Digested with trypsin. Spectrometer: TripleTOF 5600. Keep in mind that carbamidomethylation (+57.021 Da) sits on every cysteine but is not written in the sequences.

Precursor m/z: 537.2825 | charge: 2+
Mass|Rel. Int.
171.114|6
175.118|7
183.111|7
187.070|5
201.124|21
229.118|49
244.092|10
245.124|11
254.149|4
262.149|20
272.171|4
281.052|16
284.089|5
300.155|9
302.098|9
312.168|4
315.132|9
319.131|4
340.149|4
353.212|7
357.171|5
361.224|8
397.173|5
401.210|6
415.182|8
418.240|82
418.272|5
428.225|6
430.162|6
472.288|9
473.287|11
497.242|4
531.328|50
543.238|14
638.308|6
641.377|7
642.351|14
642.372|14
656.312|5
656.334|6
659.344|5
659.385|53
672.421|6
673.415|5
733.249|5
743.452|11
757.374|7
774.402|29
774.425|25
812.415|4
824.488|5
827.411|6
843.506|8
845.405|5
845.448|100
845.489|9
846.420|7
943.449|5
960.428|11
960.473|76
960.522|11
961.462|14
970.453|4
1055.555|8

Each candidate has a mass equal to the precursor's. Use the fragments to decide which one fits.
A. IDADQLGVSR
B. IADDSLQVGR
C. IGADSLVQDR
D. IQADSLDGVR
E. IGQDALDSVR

(A)
Looking at matched b and y ions, we get 15 for A, 6 for B, 4 for C, 3 for D and 4 for E.

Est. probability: 0.99
Peak annotations: 171.11 int(LG), 175.12 y1, 187.07 int(DA), 201.12 a2, 229.12 b2, 244.09 int(DQ), 245.12 y2-NH3, 262.15 y2, 300.16 b3, 302.10 int(DAD), 315.13 int(ADQ), 357.17 int(DQL), 361.22 y3, 397.17 b4-H2O, 401.21 y4-NH3, 415.18 b4, 418.24 y4, 430.16 int(DADQ), 531.33 y5, 543.24 b5, 638.31 b6-H2O, 641.38 y6-H2O, 642.35 y6-NH3, 656.33 b6, 659.39 y6, 757.37 y7-NH3, 774.40 y7, 812.42 b8, 845.45 y8, 943.45 y9-NH3, 960.47 y9, 961.46 y9 iso1